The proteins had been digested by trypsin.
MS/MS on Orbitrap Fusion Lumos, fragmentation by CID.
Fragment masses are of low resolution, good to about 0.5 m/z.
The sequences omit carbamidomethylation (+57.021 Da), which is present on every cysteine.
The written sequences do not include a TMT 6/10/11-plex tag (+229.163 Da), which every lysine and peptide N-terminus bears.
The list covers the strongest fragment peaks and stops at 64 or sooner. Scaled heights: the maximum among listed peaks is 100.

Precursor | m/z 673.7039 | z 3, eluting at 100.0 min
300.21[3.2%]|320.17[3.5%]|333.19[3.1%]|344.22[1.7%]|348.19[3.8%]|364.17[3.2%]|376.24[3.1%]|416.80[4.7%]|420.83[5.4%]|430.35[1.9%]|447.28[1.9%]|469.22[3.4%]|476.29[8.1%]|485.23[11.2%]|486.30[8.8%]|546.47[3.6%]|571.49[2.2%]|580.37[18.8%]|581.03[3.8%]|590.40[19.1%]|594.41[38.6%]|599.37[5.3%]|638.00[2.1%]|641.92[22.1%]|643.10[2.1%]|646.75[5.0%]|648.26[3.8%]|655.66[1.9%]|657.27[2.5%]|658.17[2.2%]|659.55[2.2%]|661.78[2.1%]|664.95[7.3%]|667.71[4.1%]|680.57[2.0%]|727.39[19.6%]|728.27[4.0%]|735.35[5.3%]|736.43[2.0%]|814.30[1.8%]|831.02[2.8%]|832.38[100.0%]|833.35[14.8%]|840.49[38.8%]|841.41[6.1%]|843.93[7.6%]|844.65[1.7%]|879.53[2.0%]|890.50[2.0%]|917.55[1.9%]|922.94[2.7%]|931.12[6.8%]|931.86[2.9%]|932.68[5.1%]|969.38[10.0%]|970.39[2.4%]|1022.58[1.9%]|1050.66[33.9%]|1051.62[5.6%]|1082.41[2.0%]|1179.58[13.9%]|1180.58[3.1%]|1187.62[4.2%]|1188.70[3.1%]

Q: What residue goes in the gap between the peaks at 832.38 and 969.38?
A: A gap of 137.00 fits histidine (H), residue mass 137.06.

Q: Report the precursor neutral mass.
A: Applying (m/z − 1.00728) × 3 yields 2018.090 Da.

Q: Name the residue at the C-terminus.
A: R, that is, arginine.

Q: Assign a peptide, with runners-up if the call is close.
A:
  QQLQLPLHPSWEASR, 0.99

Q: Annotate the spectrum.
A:
mz,ion
333.19,y3
416.80,y7^2
476.29,y8-H2O^2
485.23,y8^2
590.40,y10^2
594.41,b8^2
599.37,b3
646.75,y11^2
648.26,y5
727.39,b4
728.27,b4 M+1
735.35,y6
736.43,y6 M+1
832.38,y7
833.35,y7 M+1
840.49,b5
841.41,b5 M+1
843.93,b12^2
879.53,b13^2
922.94,b14^2
969.38,y8
970.39,y8 M+1
1050.66,b7
1051.62,b7 M+1
1179.58,y10
1180.58,y10 M+1
1187.62,b8
1188.70,b8 M+1

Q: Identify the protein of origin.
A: Serum response factor-binding protein 1 (SRFBP1, Q8NEF9), residues 394 to 408.

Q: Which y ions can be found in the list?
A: y3, y5, y6, y7, y8, y10 and y11.